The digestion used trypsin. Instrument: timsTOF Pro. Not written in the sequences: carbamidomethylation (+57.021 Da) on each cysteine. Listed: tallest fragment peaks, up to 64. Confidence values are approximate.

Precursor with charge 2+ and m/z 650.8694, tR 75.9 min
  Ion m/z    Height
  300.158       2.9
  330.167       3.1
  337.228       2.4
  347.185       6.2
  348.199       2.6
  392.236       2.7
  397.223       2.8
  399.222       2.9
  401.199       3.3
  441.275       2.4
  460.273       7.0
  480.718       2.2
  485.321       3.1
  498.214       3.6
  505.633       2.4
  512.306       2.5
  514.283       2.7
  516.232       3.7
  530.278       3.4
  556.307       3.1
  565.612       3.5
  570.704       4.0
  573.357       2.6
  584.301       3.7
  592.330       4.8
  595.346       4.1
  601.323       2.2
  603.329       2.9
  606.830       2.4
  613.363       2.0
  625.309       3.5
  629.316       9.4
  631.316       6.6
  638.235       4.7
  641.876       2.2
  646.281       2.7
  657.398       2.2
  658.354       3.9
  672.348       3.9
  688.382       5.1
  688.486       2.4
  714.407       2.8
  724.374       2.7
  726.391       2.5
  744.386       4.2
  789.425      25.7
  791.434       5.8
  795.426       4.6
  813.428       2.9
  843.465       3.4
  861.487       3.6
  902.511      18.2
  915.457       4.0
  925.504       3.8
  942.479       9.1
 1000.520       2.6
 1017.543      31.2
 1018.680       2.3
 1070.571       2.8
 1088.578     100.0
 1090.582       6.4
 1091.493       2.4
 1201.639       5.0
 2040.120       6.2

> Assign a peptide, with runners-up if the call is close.
VIADLTDILAEK, 99%

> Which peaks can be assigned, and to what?
y3-NH3 = 330.167; y3 = 347.185; b4 = 399.222; internal ADLT = 401.199; y4 = 460.273; b5 = 512.306; y5 = 573.357; y11-H2O²⁺ = 592.330; b6-H2O = 595.346; y6 = 688.382; y7 = 789.425; y8 = 902.511; y9-NH3 = 1000.520; y9 = 1017.543; y10-H2O = 1070.571; y10 = 1088.578

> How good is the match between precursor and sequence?
Against the calculated m/z of 650.8716, the error is -3.3 ppm.

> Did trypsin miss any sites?
There are none.

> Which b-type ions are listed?
b4 and b5.

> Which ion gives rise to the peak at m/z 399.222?
Peak m/z 399.222 -> b4: the first 4 residues (VIAD), charge 1+.